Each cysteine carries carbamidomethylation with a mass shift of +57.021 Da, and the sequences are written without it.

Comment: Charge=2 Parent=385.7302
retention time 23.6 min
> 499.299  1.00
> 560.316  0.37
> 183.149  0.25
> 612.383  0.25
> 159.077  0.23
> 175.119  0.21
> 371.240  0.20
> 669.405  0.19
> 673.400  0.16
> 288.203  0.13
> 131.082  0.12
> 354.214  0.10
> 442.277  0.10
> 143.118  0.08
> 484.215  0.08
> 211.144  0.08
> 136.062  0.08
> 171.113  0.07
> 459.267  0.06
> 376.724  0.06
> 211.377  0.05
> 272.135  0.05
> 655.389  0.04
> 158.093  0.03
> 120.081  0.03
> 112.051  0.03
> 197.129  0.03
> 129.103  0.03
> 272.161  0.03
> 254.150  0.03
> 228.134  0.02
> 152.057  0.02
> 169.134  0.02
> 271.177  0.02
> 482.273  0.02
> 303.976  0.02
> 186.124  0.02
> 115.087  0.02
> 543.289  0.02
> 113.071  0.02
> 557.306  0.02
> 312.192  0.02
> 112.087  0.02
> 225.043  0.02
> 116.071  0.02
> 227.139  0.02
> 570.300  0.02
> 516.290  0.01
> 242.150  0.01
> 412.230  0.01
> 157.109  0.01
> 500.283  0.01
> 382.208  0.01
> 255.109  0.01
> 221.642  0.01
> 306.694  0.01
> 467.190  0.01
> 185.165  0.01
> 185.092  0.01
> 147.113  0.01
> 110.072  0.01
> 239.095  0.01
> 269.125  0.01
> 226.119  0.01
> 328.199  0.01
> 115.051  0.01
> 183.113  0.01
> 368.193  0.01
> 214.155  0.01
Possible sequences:
1. TGLGAPVR (99%)
Chemical formula: C33H59N11O10 | Calculated mass: 769.4446 Da | Precursor error: +1.6 ppm | Intensity explained: 61% | Cleavages seen: 6 of 7 | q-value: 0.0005 | Organism: Mus musculus | Neutral mass: 769.446 Da
Marked peaks: immonium R-NH3 112.087 | a2 131.082 | GL-CO internal 143.118 | y1-H2O 157.109 | y1-NH3 158.093 | b2 159.077 | PV-CO internal 169.134 | GL internal 171.113 | y1 175.119 | PV internal 197.129 | y4++ 221.642 | GAP internal 226.119 | GLG internal 228.134 | LGA internal 242.150 | b3-H2O 254.150 | b3 272.161 | y6++ 306.694 | y3-NH3 354.214 | y3 371.240 | p-H2O++ 376.724 | b5-H2O 382.208 | y4 442.277 | y5-NH3 482.273 | y5 499.299 | y6 612.383 | y7 669.405

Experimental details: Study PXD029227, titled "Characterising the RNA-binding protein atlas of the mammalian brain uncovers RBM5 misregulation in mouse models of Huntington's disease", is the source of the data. Material from Mus musculus was analysed. The peptides come from proteins digested with trypsin. For these spectra the fragmentation method was HCD.